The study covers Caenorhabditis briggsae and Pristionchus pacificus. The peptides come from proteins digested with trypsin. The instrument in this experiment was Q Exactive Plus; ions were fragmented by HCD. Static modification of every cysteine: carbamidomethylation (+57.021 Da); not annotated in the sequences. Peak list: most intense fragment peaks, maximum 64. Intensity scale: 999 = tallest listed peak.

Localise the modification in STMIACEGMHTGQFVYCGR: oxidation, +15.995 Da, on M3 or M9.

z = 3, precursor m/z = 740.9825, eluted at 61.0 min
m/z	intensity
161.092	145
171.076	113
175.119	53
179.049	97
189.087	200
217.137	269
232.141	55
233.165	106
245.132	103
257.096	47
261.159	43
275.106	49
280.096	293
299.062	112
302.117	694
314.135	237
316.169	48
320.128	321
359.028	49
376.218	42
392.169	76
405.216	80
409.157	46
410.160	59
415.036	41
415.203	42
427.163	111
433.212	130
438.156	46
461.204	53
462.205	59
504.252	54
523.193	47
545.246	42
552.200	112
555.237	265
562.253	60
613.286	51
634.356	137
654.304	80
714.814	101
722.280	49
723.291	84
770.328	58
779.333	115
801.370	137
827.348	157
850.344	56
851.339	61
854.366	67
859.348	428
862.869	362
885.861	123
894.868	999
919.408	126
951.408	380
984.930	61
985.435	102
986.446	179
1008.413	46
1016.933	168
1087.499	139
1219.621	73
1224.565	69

So it is M9: STMIACEGM(+15.99)HTGQFVYCGR. On the basis of y14^2 at 859.348, y15^2 at 894.868 and y16^2 at 951.408, the site that fits is M9, not M3.

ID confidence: firm
Fragment matches: a2 at 161.092 | b2-H2O at 171.076 | y1 at 175.119 | b2 at 189.087 | internal-MI-CO at 217.137 | y2 at 232.141 | internal-MI at 245.132 | b3-H2O at 302.117 | internal-MIA at 316.169 | b3 at 320.128 | y3 at 392.169 | a4 at 405.216 | b4-H2O at 415.203 | b4 at 433.212 | b5 at 504.252 | y4 at 555.237 | y5 at 654.304 | y12^2 at 714.814 | y13-H2O^2 at 770.328 | y13^2 at 779.333 | y6 at 801.370 | y14-CH4SO^2 at 827.348 | b8 at 850.344 | y14^2 at 859.348 | y15-CH4SO^2 at 862.869 | y15-H2O^2 at 885.861 | y15^2 at 894.868 | y16-CH4SO^2 at 919.408 | y16^2 at 951.408 | y17-CH4SO^2 at 984.930 | y17-CH4SO^2 13C at 985.435 | y8 at 986.446 | y17-NH3^2 at 1008.413 | y17^2 at 1016.933 | y9 at 1087.499 | y10 at 1224.565